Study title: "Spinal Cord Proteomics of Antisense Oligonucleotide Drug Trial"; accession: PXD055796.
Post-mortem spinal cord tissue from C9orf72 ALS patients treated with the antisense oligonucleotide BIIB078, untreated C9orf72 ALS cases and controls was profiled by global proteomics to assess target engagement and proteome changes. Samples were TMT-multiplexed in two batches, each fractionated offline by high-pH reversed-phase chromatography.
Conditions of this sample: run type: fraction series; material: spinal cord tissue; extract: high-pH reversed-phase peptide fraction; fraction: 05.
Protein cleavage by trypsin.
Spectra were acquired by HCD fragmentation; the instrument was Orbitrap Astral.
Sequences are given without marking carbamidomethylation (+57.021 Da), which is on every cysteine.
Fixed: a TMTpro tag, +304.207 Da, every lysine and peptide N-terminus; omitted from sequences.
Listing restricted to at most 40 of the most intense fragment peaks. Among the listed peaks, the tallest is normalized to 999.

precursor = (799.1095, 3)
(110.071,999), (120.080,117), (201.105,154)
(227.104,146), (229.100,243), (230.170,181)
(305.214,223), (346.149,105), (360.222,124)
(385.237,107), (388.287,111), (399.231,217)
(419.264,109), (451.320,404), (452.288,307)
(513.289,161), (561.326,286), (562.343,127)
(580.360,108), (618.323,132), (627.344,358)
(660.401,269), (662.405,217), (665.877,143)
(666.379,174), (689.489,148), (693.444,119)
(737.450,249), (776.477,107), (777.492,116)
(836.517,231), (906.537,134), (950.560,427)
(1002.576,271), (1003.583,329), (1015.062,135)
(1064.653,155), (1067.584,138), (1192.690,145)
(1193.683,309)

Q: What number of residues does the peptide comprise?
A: Peptide length = 15 residues.

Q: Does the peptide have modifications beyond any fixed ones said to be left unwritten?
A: Yes: oxidation on M12.

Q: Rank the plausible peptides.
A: FLTAVNLEHPEM(+15.99)LEK (0.99)

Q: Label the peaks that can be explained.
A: 110.071 [immonium H]; 120.080 [immonium F]; 305.214 [whole tag]; 451.320 [y1]; 452.288 [b1]; 562.343 [y2-18]; 580.360 [y2]; 693.444 [y3]; 737.450 [b4]; 776.477 [y4-64]; 836.517 [b5]; 950.560 [b6]; 1002.576 [y6-64]; 1003.583 [y6-64+i]; 1192.690 [b8]